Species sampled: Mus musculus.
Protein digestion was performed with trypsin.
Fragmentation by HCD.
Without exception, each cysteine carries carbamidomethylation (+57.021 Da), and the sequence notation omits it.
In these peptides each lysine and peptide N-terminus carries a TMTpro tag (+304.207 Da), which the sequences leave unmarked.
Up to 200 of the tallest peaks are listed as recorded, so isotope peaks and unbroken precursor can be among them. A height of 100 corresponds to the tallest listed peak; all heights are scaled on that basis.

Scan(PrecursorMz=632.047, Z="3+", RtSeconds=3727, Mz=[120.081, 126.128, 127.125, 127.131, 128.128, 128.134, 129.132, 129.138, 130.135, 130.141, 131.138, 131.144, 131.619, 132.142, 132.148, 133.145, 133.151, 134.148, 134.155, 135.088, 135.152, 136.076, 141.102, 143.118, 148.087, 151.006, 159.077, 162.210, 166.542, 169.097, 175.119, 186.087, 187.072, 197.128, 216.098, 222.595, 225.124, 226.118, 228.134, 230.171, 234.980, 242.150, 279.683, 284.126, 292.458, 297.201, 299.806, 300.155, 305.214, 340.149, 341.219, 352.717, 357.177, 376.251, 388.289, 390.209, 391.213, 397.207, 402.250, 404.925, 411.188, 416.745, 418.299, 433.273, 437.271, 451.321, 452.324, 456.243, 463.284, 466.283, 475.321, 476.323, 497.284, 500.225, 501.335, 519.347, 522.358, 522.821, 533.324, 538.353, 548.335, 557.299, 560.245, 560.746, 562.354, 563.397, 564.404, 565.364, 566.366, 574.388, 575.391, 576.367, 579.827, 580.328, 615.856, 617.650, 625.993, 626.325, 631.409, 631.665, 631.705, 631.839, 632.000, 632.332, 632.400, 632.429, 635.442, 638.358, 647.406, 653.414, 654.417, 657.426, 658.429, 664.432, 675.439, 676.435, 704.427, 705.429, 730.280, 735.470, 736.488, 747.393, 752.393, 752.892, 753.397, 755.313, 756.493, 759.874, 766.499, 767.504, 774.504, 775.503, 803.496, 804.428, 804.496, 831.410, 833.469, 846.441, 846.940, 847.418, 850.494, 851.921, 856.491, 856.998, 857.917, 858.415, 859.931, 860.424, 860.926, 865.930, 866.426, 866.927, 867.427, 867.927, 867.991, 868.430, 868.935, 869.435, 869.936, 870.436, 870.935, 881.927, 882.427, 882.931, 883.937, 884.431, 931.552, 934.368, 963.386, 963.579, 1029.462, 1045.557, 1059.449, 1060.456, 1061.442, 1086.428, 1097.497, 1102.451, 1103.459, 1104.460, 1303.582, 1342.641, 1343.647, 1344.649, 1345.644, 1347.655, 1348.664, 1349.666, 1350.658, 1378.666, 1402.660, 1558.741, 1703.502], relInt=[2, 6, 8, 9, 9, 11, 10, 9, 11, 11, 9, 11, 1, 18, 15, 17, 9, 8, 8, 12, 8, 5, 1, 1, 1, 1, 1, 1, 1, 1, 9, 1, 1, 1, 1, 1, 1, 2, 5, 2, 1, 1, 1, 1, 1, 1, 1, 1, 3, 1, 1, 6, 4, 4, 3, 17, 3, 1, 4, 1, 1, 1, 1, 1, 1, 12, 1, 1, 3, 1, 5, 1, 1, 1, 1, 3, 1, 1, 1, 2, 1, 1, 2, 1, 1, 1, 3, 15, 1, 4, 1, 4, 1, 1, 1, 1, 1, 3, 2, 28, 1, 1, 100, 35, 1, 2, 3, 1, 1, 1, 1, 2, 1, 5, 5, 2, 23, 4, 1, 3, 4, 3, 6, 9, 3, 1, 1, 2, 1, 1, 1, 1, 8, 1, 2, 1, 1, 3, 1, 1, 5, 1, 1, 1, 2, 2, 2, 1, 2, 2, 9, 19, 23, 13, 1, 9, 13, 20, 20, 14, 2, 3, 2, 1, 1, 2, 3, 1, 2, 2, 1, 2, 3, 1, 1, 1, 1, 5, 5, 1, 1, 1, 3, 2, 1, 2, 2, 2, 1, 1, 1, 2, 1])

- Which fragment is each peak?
  704.427	b4
132.142	reporter
133.145	reporter
565.364	y2
132.148	reporter
451.321	y1
128.134	reporter
130.135	reporter
130.141	reporter
131.144	reporter
129.132	reporter
131.138	reporter
127.131	reporter
128.128	reporter
133.151	reporter
129.138	reporter
134.148	reporter
135.152	reporter
803.496	b5
134.155	reporter
127.125	reporter
126.128	reporter
850.494	y5
664.432	y3
376.251	b1
576.367	b3
357.177	internal-QLD
705.429	b4 13C
931.552	b6
463.284	b2
305.214	tag ion
735.470	y4
963.579	y6
804.496	b5 13C
676.435	a4
775.503	a5
548.335	y2-NH3
452.324	y1 13C
647.406	y3-NH3
566.366	y2 13C
341.219	internal-LQV
456.243	internal-VQLD
833.469	y5-NH3
416.745	y5-H2O++
300.155	internal-LDA

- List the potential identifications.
  1. ASLQVQLDAVNK - 99%

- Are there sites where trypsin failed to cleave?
  Missed sites: 0.

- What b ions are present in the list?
  b1, b2, b3, b4, b5 and b6.